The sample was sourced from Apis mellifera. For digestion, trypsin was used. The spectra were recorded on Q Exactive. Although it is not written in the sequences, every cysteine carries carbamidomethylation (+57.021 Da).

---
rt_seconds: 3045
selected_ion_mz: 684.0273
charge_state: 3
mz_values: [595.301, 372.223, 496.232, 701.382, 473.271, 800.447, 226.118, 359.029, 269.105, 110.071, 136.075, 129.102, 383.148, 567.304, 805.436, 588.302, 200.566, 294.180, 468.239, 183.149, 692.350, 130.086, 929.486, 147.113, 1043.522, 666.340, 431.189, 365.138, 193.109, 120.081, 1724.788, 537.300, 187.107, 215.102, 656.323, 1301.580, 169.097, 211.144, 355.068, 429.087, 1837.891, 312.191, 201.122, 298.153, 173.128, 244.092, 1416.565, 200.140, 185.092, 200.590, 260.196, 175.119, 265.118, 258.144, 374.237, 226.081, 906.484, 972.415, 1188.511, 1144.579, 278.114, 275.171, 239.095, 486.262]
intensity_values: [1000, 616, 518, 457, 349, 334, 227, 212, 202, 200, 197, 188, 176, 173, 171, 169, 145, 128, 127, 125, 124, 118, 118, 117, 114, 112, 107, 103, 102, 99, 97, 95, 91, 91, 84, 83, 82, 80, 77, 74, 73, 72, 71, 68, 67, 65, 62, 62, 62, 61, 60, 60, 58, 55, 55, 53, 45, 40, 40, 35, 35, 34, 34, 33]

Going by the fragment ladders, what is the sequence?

At charge 3+, a precursor m/z of 684.0273 gives a neutral mass of 2049.060 Da.

y series from the C-terminal end, starting value H2O + H+ (19.018):
y1 147.113: +128.095 = K
y2 275.171: +128.058 = Q
y3 372.223: +97.052 = P
y4 473.271: +101.048 = T
y5 588.302: +115.031 = D
y6 701.382: +113.080 = L/I
y7 800.447: +99.065 = V
y8 929.486: +129.039 = E
y9 1043.522: +114.036 = N
y10 1144.579: +101.057 = T
Last y ion to MH+: 905.49 = an unresolved gap

b series, read from the N-terminus, beginning at a proton (1.007):
b2 269.105: +268.098 = possibly H + M (order not shown)
b3 383.148: +114.043 = N
b4 496.232: +113.084 = L/I
b5 595.301: +99.069 = V
b6 692.350: +97.049 = P
b7 805.436: +113.086 = L/I
b8 906.484: +101.048 = T

Combined: <gap 268.098>NLVPLTTNEVLDTPQK. These steps give only the mass of each gap. L is written for L/I.

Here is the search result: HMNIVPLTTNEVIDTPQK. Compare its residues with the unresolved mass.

Gap 268.098 -> HM (268.099)
Whole peptide: calculated 2049.056 Da, measured 2049.060.

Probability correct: 99%
Interpreted peaks: y1 (147.113), y2 (275.171), y3 (372.223), y4 (473.271), y5 (588.302), y6 (701.382), y7 (800.447), y8 (929.486), y9 (1043.522), y10 (1144.579), b2 (269.105), b3 (383.148), b4 (496.232), b5 (595.301), b5 2+ (298.153), b6 (692.350), b7 (805.436), b8 (906.484), y1-H2O (129.102), y1-NH3 (130.086), y2-NH3 (258.144), b3-H2O (365.138), b12-H2O 2+ (666.340), a4 (468.239), a5 (567.304), int. PL-CO (183.149), int. PL (211.144), int. NE-H2O (226.081), int. PQ (226.118), int. NE (244.092), int. PLT-H2O (294.180), int. PLT (312.191), int. PLTTNE (656.323), imm(H) (110.071)